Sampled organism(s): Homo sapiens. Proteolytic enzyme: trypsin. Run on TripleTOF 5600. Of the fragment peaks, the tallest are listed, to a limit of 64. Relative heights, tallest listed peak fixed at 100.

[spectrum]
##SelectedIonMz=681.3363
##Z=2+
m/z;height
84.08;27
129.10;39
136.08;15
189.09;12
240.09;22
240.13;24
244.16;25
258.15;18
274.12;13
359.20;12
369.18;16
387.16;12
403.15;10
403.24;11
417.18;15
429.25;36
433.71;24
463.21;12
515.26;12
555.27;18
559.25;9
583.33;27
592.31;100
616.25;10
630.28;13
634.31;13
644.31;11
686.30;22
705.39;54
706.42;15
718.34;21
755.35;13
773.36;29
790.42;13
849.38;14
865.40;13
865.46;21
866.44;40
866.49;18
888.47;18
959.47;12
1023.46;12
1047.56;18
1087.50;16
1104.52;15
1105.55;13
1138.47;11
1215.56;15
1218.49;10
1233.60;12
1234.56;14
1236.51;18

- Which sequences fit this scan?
  KESEAVEWQQK
How sure: secure, 99%
Alternatives: -

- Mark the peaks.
  imm(K-NH3) = 84.08 | y1-H2O = 129.10 | b2-H2O = 240.13 | b2 = 258.15 | y5 = 718.34 | b7-H2O = 755.35 | b7 = 773.36 | y7 = 888.47 | b8 = 959.47 | b9 = 1087.50 | y9 = 1104.52 | b10 = 1215.56 | y10 = 1233.60

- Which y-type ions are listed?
  y5, y7, y9 and y10.

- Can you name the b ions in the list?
  b2, b7, b8, b9 and b10.

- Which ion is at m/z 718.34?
  You are looking at y5 at m/z 718.34, which corresponds to the last 5 residues (EWQQK), charge 1+.